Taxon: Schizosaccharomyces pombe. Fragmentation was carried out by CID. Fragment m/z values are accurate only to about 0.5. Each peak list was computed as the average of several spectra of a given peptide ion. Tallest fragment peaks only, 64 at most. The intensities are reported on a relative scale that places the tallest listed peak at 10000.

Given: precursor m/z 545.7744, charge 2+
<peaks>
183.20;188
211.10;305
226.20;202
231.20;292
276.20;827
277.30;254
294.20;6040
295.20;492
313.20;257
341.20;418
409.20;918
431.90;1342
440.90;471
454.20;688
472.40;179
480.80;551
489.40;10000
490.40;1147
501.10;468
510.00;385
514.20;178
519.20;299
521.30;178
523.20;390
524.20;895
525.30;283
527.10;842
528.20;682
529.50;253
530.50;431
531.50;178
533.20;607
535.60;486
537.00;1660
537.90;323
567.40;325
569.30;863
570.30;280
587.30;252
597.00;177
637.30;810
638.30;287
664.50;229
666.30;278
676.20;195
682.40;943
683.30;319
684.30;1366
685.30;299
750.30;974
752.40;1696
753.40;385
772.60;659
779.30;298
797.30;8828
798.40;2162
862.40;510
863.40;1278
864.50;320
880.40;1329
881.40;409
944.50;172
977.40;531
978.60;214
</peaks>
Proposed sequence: LPQDLDDFK [very strong, 99%]
Mods: none | Elemental formula: C49H75N11O17 | Share of listed intensity explained: 74% | Bond coverage: 8 of 8 | Protein match: Uncharacterized N-acetyltransferase C1271.07c (SPBC1271.07c, O94340) | Taxon: Schizosaccharomyces pombe | Order not shown by the fragments: none
Labelled peaks: y8²⁺ 489.40 | b7 797.30 | y2 294.20 | b7 iso1 798.40 | y6 752.40 | precursor-H2O²⁺ 537.00 | y7-H2O²⁺ 431.90 | y7 880.40 | y7-NH3 863.40 | b6 682.40 | y3 409.20 | y4 524.20 | y2-H2O 276.20 | y5 637.30 | b4 454.20 | y8 977.40 | y7-H2O 862.40 | y7 iso1 881.40 | y6 iso1 753.40 | b5 567.40 | y7-NH3 iso1 864.50 | b6 iso1 683.30 | b2 211.10 | b7-H2O 779.30 | y5 iso1 638.30 | y4 iso1 525.30 | y8 iso1 978.60 | a2 183.20 | b8 944.50